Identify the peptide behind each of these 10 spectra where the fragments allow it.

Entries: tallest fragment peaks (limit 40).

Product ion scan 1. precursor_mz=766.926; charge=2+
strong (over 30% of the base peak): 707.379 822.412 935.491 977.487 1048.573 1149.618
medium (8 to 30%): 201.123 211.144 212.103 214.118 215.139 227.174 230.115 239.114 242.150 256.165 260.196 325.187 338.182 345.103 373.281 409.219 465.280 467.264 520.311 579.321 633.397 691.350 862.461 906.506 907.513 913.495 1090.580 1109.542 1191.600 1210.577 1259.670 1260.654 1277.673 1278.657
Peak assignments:
mz,ion
338.182,y2
409.219,y3
579.321,y5
707.379,y6
822.412,y7
935.491,y8
1048.573,y9
1149.618,y10
1277.673,y11
256.165,b3
1259.670,y11-H2O
1260.654,y11-NH3
467.264,b5-H2O
212.103,internal QT-H2O
215.139,internal TL
227.174,internal LL
230.115,internal QT
242.150,internal IQ
Peptide call: AAIQTLLDQGLAYR, very strong
Protein: Glutamate--tRNA ligase (gltX, P31970)
Protein positions: 84-97
Measured neutral mass: 1531.837 Da

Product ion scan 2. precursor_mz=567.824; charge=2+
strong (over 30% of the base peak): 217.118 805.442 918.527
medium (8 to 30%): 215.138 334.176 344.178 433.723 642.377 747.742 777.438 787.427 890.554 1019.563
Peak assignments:
mz,ion
217.118,y2
642.377,b6
805.442,b7
918.527,b8
1019.563,b9
787.427,b7-H2O
215.138,internal LT
334.176,internal LGY
344.178,internal LTE
Peptide call: KLTELGYITP, strong
Protein: Adenylyl-sulfate kinase (cysC, B1XN05)
Protein positions: 168-177
Measured neutral mass: 1133.633 Da

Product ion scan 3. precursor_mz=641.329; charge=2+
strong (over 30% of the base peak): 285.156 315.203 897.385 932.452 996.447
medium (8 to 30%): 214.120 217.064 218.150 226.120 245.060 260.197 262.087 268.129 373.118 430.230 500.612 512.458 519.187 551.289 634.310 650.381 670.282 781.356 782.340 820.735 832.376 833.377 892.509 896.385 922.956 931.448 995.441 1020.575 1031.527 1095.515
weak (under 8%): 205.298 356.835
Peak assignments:
mz,ion
260.197,y2
650.381,y5
892.509,y7
1020.575,y8
262.087,b2
519.187,b4
245.060,b2-NH3
373.118,b3-NH3
Peptide call: M[+15.9949]NQEIFDKIK, strong
Protein: Acyl carrier protein (acpP, B1XJG7)
Protein positions: 1-10
Measured neutral mass: 1280.643 Da

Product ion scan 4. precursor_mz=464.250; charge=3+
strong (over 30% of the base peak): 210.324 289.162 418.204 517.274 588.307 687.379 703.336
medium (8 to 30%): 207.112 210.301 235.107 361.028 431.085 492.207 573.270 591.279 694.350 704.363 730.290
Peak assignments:
mz,ion
289.162,y2
418.204,y3
517.274,y4
588.307,y5
687.379,y6
704.363,b6
Peptide call: M[+15.9949]EKTVVVAVENR, strong
Protein: Small ribosomal subunit protein uS17 (rpsQ, A0ABT6EUW2)
Protein positions: 15-26
Measured neutral mass: 1389.728 Da

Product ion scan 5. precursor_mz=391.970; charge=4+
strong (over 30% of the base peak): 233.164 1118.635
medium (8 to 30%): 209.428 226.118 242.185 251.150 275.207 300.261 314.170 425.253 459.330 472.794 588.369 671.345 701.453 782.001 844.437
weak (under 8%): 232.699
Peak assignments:
mz,ion
275.207,y2
459.330,y4
588.369,y5
701.453,y6
472.794,y8²⁺
1118.635,y10
314.170,internal LEA
Peptide call: GEFISSDKLEALKK, strong
Protein: C-phycocyanin subunit beta (cpcB, P03944)
Protein positions: 16-29
Measured neutral mass: 1563.851 Da

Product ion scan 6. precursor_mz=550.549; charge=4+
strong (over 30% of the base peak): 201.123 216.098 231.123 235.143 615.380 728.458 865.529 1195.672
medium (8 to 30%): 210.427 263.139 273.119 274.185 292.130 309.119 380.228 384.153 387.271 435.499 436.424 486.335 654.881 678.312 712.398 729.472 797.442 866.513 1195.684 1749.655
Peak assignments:
mz,ion
274.185,y2
387.271,y3
486.335,y4
615.380,y5
728.458,y6
865.529,y7
1195.684,y10
654.881,y11²⁺
712.398,y12²⁺
797.442,y14²⁺
263.139,b2
235.143,a2
201.123,internal IS
216.098,internal QS
273.119,internal SQG
292.130,internal YQ
Peptide call: VYQSQGIDISDKHIEVIVR, very strong
Protein: DNA-directed RNA polymerase subunit beta' (rpoC2, B1XHW1)
Protein positions: 1108-1126
Measured neutral mass: 2198.167 Da

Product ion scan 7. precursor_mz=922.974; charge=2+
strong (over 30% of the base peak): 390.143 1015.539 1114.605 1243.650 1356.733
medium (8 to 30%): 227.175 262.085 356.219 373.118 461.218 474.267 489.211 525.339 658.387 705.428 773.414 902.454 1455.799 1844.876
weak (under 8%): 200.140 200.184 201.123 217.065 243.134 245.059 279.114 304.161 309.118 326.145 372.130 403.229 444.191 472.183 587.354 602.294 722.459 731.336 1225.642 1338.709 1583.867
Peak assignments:
mz,ion
304.161,y2
403.229,y3
474.267,y4
587.354,y5
658.387,y6
773.414,y7
902.454,y8
1015.539,y9
1114.605,y10
1243.650,y11
1356.733,y12
1455.799,y13
1583.867,y14
262.085,b2
390.143,b3
489.211,b4
602.294,b5
731.336,b6
1225.642,y11-H2O
245.059,b2-NH3
326.145,b3-CH4SO
372.130,b3-H2O
373.118,b3-NH3
472.183,b4-NH3
461.218,a4
243.134,internal LE
Peptide call: M[+15.9949]NQVLEVLEDALAVER, very strong
Protein: Protein Thf1 (thf1, B1XHY6)
Protein positions: 199-214
Measured neutral mass: 1843.933 Da

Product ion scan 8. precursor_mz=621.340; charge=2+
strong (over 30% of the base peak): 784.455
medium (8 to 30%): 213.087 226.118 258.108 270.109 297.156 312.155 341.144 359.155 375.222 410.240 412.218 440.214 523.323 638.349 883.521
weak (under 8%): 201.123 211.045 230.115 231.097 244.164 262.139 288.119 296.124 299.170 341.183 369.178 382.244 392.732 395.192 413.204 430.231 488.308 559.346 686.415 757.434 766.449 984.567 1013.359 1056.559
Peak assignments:
mz,ion
262.139,y2
375.222,y3
488.308,y4
559.346,y5
784.455,y7
392.732,y7²⁺
883.521,y8
984.567,y9
258.108,b3
359.155,b4
766.449,y7-H2O
341.144,b4-H2O
440.214,b5-H2O
230.115,a3
201.123,internal TV
213.087,internal ET-H2O
226.118,internal PQ
231.097,internal ET
270.109,internal GET-H2O
288.119,internal GET
297.156,internal PQA
410.240,internal PQAI
523.323,internal PQAIL
638.349,internal PQAILD
Peptide call: AGETVPQAILDK, very strong
Protein: Elongation factor P (efp, B1XKV1)
Protein positions: 56-67
Measured neutral mass: 1240.665 Da

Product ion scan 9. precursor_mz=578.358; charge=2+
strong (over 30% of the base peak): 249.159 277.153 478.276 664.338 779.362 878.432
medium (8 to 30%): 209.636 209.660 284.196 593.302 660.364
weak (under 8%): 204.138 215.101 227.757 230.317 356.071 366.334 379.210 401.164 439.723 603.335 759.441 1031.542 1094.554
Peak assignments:
mz,ion
204.138,y2
603.335,y6
660.364,y7
759.441,y8
284.196,b3
Peptide call: GLLLVGIQGTGK, strong
Protein: Uncharacterized AAA domain-containing protein ycf46 (L3556_09575, A0ABT6F027)
Protein positions: 261-272
Measured neutral mass: 1154.701 Da

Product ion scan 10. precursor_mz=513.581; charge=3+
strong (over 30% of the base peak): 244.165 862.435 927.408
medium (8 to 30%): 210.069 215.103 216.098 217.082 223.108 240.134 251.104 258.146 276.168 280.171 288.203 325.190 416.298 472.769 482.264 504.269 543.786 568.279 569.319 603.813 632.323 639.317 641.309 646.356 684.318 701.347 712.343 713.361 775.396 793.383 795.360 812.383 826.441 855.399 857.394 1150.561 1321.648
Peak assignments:
mz,ion
1150.561,y9
632.323,y10²⁺
258.146,y2-NH3
325.190,b3-CH4SO
Peptide call: M[+15.9949]QLSELRENM[+15.9949]QK, weak
Measured neutral mass: 1537.721 Da

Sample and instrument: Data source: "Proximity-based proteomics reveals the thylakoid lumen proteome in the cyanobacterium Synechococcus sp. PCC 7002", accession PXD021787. Species listed for the study: Synechococcus sp. and Picosynechococcus sp. PCC 7002. APEX2 proximity labelling was used to map the thylakoid lumen proteome of the cyanobacterium Synechococcus sp. PCC 7002. Biotinylated proteins from cells expressing lumen-targeted PsbU-APEX2 were compared with those from cells expressing cytoplasmic GFP-APEX2 (two independent samples each) by label-free proteomics. In vivo biotin-phenol/H2O2 labelling, bead-beating lysis in RIPA buffer, streptavidin bead enrichment, on-bead trypsin digestion, STAGE-tip desalting; nanoLC on BEH C18 with a 160 min gradient, Q Exactive HF-X top-12 DDA; MaxQuant LFQ. Enzymatic digestion was performed using trypsin. MS/MS acquired on Q Exactive HF-X. The peak lists were processed by MaxQuant, which moves fragments of known charge to their 1+ m/z.